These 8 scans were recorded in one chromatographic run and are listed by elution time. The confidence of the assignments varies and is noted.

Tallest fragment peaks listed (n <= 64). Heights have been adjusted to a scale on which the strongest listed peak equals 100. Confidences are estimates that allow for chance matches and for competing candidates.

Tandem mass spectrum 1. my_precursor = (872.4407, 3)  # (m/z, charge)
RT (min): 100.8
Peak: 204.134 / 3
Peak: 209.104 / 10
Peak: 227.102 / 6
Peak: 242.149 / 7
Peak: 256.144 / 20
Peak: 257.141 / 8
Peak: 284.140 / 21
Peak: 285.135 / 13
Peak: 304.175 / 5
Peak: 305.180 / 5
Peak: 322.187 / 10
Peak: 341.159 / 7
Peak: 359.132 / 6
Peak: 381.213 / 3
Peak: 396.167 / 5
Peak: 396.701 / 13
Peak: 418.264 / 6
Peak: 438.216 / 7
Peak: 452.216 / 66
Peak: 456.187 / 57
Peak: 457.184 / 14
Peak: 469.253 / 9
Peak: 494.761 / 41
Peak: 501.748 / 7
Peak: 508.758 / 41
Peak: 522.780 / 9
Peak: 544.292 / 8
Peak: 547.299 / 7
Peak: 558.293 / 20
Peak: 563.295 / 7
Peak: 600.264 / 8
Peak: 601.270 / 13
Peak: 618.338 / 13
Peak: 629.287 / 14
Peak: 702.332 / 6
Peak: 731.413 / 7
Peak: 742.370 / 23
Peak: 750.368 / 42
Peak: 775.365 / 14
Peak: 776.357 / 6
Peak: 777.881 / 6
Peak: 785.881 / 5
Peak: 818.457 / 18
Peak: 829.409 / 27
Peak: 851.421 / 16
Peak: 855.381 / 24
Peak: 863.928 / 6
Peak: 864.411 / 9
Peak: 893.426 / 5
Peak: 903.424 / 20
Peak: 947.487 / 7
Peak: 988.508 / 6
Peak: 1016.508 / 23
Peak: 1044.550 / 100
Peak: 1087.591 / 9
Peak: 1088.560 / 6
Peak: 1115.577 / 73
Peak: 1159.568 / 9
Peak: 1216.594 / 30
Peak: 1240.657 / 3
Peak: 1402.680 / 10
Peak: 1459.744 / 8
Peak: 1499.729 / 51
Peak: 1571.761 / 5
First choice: IGLC(cam)HGHQIVPWGDPESLAMLQR with an M+1 precursor
Posterior probability: 99%
Formula: C115H180N34O32S2 | Protein's organism: Nematostella vectensis
Identified fragments:
mz,ion
1044.550,y9+
1115.577,b10+
452.216,b8++
456.187,PWGD internal
1499.729,y13+
750.368,y13++
508.758,b9++
1216.594,y11+
1016.508,b9+
284.140,PW internal
903.424,b8+
256.144,PW-CO internal
558.293,b10++
818.457,y7+
775.365,b7+
618.338,y5+
1402.680,y12+
522.780,y9++
1159.568,y10+
341.159,PWG internal
242.149,QI internal
947.487,y8+
547.299,y4+
988.508,a9+
227.102,PE internal
359.132,WGD internal
785.881,b14++

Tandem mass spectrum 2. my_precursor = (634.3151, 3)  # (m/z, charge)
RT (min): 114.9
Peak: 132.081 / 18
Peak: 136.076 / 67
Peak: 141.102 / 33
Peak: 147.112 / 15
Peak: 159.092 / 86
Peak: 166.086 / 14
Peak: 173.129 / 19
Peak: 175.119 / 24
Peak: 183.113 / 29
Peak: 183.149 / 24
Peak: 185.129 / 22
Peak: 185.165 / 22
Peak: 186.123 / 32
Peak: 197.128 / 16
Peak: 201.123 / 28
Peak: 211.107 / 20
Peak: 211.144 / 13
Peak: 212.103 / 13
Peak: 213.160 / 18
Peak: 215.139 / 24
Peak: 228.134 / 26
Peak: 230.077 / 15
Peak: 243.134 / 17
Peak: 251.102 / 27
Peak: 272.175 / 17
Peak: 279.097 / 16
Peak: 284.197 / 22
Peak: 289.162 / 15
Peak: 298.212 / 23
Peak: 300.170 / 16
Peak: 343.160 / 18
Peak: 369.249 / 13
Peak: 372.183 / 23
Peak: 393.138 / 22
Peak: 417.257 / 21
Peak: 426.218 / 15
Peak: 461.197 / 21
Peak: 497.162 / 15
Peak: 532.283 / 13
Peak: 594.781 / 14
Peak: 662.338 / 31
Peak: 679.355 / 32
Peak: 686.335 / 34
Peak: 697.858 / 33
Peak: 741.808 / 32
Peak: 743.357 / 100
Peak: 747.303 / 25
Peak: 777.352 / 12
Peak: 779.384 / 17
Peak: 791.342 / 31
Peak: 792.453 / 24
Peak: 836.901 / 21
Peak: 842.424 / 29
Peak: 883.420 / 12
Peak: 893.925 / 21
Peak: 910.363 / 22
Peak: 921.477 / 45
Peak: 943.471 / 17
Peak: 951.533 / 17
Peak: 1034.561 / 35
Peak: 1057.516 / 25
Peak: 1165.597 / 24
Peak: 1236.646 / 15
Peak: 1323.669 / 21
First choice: INDYASAMIEIFDRNK with an M+1 precursor
Posterior probability: 99%
Formula: C83H130N22O27S | Protein's organism: Nematostella vectensis
Identified fragments:
mz,ion
136.076,Imm-Y
921.477,y7+
1034.561,y8+
697.858,y12++
679.355,y5+
662.338,y11++
228.134,b2+
1165.597,y9+
393.138,NDY internal
1323.669,y11+
893.925,y15++
836.901,y14++
417.257,y3+
211.107,b2-NH3+
343.160,b3+
779.384,y13++
147.112,y1+
1236.646,y10+
532.283,y4+

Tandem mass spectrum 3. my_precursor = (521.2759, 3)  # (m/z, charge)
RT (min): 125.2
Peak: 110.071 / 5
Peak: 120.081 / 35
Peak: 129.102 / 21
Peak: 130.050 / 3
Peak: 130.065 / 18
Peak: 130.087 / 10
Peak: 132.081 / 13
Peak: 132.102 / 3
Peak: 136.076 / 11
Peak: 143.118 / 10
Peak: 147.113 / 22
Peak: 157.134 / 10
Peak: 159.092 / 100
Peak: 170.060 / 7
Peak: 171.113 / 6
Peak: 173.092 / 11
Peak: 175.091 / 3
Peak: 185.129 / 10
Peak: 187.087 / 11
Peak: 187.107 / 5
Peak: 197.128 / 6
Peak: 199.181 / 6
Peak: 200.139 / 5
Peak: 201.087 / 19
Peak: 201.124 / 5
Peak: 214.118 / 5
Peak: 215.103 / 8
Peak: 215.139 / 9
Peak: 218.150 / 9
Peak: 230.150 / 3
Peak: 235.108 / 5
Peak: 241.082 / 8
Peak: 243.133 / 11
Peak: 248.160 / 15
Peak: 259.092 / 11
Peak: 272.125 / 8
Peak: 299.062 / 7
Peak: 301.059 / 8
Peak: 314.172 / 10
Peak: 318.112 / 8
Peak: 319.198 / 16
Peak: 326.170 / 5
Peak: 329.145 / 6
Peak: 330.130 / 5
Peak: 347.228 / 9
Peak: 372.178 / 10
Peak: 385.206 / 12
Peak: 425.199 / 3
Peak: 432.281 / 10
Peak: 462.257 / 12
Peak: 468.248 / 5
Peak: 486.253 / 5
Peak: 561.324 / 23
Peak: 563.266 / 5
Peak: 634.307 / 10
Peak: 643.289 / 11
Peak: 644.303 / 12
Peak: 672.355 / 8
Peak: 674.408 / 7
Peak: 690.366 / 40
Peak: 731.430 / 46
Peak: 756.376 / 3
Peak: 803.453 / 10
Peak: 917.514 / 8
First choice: MADVNLWGLVDVTK with an M+1 precursor
Posterior probability: 99%
Formula: C70H113N17O21S
Identified fragments:
mz,ion
159.092,Imm-W
731.430,y7+
561.324,y5+
147.113,y1+
129.102,y1-H2O+
248.160,y2+
644.303,b6+
385.206,GLVD internal
462.257,y4+
130.087,y1-NH3+
314.172,VDV internal
347.228,y3+
318.112,b3+
917.514,y8+
674.408,y6+
329.145,DVN internal
175.091,a2+
230.150,y2-H2O+

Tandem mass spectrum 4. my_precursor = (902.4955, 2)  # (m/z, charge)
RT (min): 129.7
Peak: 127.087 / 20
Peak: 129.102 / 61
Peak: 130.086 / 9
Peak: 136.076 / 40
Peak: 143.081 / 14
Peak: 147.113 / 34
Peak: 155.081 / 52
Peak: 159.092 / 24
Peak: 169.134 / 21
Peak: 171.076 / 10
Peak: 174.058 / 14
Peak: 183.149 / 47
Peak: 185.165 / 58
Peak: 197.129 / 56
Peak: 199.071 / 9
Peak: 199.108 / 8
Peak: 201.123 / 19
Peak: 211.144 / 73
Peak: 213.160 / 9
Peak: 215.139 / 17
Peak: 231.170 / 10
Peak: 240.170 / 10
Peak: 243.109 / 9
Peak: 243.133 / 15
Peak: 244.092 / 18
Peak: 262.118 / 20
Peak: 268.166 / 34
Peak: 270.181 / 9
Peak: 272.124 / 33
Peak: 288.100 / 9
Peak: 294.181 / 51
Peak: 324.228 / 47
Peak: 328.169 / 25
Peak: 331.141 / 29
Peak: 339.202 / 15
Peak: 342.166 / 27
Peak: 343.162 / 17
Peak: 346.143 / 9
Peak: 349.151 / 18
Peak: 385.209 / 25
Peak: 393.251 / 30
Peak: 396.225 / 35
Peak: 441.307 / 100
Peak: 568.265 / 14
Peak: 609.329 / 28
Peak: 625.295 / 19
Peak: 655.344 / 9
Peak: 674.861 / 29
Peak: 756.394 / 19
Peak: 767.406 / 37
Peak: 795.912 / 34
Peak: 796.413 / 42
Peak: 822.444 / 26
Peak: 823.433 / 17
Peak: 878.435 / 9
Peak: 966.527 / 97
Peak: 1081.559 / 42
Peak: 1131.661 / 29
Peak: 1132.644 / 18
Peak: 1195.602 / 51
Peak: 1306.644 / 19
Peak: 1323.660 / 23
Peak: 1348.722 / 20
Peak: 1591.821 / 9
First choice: VIGPLQNDPLFSEVFK with an M+1 precursor
Posterior probability: 90%
Formula: C85H131N19O24 | Protein's organism: Nematostella vectensis
Identified fragments:
mz,ion
966.527,y8+
129.102,y1-H2O+
185.165,a2+
1195.602,y10+
294.181,y2+
1081.559,y9+
796.413,y14++ iso1
767.406,y13++
396.225,GPLQ internal
147.113,y1+
268.166,IGP internal
795.912,y14++
393.251,y3+
609.329,y5+
1323.660,y11+
1306.644,y11-NH3+
756.394,y6+
339.202,PLQ internal
213.160,b2+
270.181,b3+
130.086,y1-NH3+

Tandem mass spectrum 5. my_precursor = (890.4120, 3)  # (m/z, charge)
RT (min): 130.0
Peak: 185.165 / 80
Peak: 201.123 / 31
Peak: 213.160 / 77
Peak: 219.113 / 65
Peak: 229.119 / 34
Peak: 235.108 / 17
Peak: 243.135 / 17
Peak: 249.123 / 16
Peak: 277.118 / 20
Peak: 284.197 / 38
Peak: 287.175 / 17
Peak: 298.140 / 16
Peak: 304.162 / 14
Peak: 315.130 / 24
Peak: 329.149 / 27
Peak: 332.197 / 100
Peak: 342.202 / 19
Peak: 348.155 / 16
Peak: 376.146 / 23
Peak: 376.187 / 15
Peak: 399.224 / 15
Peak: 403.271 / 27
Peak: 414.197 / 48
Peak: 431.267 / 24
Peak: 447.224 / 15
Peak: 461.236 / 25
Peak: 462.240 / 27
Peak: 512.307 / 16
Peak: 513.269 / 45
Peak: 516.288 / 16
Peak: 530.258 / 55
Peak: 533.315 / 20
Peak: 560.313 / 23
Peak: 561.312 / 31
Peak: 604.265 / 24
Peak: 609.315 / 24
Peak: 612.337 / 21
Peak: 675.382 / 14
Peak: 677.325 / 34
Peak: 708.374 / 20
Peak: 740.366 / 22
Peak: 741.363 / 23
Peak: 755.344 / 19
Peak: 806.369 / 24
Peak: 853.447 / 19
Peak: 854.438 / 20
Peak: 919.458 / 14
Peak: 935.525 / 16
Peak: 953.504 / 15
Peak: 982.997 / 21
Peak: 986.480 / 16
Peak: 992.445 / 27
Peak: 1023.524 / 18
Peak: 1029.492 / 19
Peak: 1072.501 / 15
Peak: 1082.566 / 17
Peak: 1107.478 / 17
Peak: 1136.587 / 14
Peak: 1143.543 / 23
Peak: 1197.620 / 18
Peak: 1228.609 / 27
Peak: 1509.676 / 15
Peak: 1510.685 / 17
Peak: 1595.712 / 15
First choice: SLLEQC(cam)NNLPYDLDWEFPEER with an M+2 precursor
Posterior probability: 90%
Formula: C118H171N29O40S | Protein's organism: Nematostella vectensis
Identified fragments:
mz,ion
530.258,y4+
677.325,y5+
201.123,b2+
992.445,y7+
806.369,y6+
1107.478,y8+
1072.501,b9+
1595.712,y12+
304.162,y2+

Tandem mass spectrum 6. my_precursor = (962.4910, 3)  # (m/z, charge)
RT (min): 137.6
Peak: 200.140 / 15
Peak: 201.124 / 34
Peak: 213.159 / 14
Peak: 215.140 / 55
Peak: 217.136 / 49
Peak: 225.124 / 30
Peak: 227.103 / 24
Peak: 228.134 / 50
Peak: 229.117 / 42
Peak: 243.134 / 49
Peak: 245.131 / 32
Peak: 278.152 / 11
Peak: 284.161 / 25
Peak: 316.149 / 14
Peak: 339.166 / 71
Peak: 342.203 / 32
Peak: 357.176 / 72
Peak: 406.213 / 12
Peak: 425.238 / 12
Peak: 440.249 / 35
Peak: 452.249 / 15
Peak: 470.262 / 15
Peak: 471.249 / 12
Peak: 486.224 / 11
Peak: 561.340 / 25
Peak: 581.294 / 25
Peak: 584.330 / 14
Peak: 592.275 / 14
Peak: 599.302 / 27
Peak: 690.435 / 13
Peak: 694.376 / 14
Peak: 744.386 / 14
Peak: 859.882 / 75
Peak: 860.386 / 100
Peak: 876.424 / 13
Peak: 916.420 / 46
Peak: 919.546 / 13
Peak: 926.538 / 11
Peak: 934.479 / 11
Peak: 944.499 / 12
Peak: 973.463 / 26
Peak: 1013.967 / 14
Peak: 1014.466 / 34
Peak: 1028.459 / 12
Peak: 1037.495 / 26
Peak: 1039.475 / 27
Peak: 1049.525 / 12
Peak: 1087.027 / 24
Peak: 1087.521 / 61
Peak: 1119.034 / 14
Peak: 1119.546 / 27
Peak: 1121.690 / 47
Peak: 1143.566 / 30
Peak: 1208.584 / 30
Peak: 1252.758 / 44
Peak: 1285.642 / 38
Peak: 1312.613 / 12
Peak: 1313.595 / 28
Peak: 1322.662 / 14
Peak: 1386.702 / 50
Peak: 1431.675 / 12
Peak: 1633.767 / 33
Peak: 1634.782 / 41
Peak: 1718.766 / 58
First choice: EINLEIVEILPDGHC(cam)LYNAVADQMK with an M+1 precursor
Posterior probability: 90%
Formula: C126H202N32O41S2 | Protein's organism: Nematostella vectensis
Identified fragments:
mz,ion
860.386,y15++ iso1
859.882,y15++
357.176,b3+
339.166,b3-H2O+
1087.521,y19++ iso1
1718.766,y15+
215.140,a2+
243.134,b2+
916.420,y16++
342.203,EIV internal
1143.566,y20++
225.124,b2-H2O+
599.302,b5+
1039.475,y9+
1037.495,y18++
581.294,b5-H2O+
1087.027,y19++
452.249,b4-H2O+
470.262,b4+
592.275,y5+
694.376,b6-H2O+
876.424,y8+
406.213,y3+
1312.613,y11+
278.152,y2+

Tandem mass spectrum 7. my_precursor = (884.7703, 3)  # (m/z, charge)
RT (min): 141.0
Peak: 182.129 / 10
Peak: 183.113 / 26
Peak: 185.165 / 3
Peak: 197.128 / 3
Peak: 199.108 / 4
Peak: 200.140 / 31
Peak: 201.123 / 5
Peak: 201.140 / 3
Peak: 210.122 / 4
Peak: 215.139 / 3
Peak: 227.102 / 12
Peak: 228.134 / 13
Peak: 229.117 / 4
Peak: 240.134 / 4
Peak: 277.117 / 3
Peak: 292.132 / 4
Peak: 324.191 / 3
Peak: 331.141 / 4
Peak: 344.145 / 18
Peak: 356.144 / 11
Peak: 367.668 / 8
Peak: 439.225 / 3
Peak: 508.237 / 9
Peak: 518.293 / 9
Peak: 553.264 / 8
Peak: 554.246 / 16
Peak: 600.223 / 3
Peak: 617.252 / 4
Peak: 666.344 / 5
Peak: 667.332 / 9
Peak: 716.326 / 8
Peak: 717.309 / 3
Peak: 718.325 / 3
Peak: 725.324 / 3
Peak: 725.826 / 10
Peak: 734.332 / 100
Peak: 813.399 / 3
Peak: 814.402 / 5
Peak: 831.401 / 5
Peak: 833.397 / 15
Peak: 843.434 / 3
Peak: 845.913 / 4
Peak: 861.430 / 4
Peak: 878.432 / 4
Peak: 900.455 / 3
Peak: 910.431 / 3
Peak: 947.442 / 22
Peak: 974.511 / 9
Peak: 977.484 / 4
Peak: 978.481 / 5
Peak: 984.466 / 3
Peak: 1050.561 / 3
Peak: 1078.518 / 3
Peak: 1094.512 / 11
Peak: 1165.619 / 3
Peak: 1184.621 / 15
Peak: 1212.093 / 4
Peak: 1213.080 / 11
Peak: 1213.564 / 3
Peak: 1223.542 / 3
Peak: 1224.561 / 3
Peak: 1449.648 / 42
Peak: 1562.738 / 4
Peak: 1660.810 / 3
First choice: QVLDDIFEKLPEEFNVPEMMAR with an M+2 precursor
Posterior probability: 99%
Formula: C118H184N28O37S2 | Protein's organism: Nematostella vectensis
Identified fragments:
mz,ion
734.332,y6+
1449.648,y12+
200.140,a2+
947.442,y8+
344.145,LDD internal
554.246,b5-NH3+
1184.621,b10-NH3+
833.397,y7+
228.134,b2+
227.102,PE internal
1094.512,y9+
356.144,PEE internal
725.826,y12++ iso1
508.237,y4+
518.293,IFEK internal
667.332,b6-NH3+
367.668,y6++
553.264,b5-H2O+
716.326,y6-H2O+
201.123,LD-CO internal
814.402,b7-NH3+
666.344,b6-H2O+
210.122,b2-H2O+
878.432,parent-NH3+++
199.108,PE-CO internal
617.252,PEEFN internal
1212.093,y20++
1562.738,y13+
229.117,LD internal
845.913,y14++
717.309,y6-NH3+
725.324,y12++
813.399,b7-H2O+
324.191,b3-NH3+
900.455,b15-H2O++
439.225,b4-NH3+
910.431,y15++
277.117,FE internal
1223.542,y10+
197.128,VP internal
843.434,b14-H2O++

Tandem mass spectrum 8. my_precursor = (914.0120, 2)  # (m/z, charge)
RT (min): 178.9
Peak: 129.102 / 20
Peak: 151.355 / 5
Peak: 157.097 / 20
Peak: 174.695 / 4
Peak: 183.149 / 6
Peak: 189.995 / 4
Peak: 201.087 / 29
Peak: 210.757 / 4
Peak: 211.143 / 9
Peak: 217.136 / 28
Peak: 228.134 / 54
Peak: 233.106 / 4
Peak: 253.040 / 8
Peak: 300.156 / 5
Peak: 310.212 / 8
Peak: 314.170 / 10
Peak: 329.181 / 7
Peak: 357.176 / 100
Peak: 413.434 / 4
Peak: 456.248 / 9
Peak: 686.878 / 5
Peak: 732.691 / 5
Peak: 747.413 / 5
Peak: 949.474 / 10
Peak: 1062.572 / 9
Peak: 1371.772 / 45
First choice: (carb)-IAEVPLVISDAIESVTK
Posterior probability: 40%
Next best: another sequence or form (60%)
Identified fragments:
mz,ion
357.176,b3+
228.134,b2+
1371.772,y13+
201.087,AE internal
129.102,a1+
157.097,b1+
314.170,AIE internal
949.474,y9+
456.248,b4+
211.143,PL internal
1062.572,y10+
310.212,VPL internal
329.181,a3+
183.149,PL-CO internal
747.413,y7+
300.156,AEV internal

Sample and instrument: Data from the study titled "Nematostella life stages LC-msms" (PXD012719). Organism of origin: Nematostella vectensis. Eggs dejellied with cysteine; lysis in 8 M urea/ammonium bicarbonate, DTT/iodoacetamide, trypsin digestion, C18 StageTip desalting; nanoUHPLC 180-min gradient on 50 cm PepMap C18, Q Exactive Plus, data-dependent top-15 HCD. The enzyme used for digestion was trypsin. For these spectra the fragmentation method was HCD.